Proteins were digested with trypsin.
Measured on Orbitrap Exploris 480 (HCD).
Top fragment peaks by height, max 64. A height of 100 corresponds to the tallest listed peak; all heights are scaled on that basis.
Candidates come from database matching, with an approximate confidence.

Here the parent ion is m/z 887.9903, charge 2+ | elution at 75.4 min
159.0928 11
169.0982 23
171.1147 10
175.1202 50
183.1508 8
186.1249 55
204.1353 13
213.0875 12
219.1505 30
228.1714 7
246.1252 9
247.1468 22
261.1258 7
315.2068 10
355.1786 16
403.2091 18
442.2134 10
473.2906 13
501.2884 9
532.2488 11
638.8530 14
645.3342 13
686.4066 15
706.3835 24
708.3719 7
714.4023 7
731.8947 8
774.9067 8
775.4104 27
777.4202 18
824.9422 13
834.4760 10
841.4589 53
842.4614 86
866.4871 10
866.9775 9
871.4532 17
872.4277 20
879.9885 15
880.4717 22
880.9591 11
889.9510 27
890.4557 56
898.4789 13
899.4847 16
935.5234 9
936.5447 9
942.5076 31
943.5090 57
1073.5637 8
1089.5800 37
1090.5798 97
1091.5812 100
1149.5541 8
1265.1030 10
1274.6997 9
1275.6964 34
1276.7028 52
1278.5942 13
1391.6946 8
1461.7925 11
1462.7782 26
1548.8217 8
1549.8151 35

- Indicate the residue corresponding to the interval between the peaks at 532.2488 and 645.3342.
  Between the peaks lies a gap of 113.0854, matching leucine or isoleucine (L/I), for which the residue mass is 113.0841.

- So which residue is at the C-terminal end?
  R (arginine).

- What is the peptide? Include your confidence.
  KVSWK[Carbamidomethyl]FTPVLENNR (fairly high, 90%)

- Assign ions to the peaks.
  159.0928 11 imm. W
169.0982 23 ?
171.1147 10 ?
175.1202 50 y1
183.1508 8 ?
186.1249 55 ?
204.1353 13 ?
213.0875 12 ?
219.1505 30 ?
228.1714 7 b2
246.1252 9 ?
247.1468 22 ?
261.1258 7 ?
315.2068 10 b3
355.1786 16 ?
403.2091 18 y3
442.2134 10 ?
473.2906 13 a4
501.2884 9 b4
532.2488 11 y4
638.8530 14 ?
645.3342 13 y5
686.4066 15 b5
706.3835 24 ?
708.3719 7 ?
714.4023 7 ?
731.8947 8 ?
774.9067 8 ?
775.4104 27 ?
777.4202 18 ?
824.9422 13 ?
834.4760 10 ?
841.4589 53 y7
842.4614 86 ?
866.4871 10 ?
866.9775 9 ?
871.4532 17 ?
872.4277 20 ?
879.9885 15 ?
880.4717 22 ?
880.9591 11 ?
889.9510 27 ?
890.4557 56 ?
898.4789 13 ?
899.4847 16 ?
935.5234 9 ?
936.5447 9 ?
942.5076 31 y8
943.5090 57 ?
1073.5637 8 ?
1089.5800 37 y9
1090.5798 97 ?
1091.5812 100 ?
1149.5541 8 ?
1265.1030 10 ?
1274.6997 9 y10
1275.6964 34 ?
1276.7028 52 ?
1278.5942 13 ?
1391.6946 8 ?
1461.7925 11 ?
1462.7782 26 ?
1548.8217 8 ?
1549.8151 35 ?

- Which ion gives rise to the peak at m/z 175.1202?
  m/z 175.1202 is y1: the last residue (R), charge 1+.

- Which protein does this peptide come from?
  Low molecular mass lipoprotein PBMHP-6 (P09334), residues 143 to 156; the same sequence is also encoded elsewhere (other genes: 2).

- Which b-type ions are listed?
  b2, b3, b4 and b5.

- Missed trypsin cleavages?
  Uncut after K1; total 1.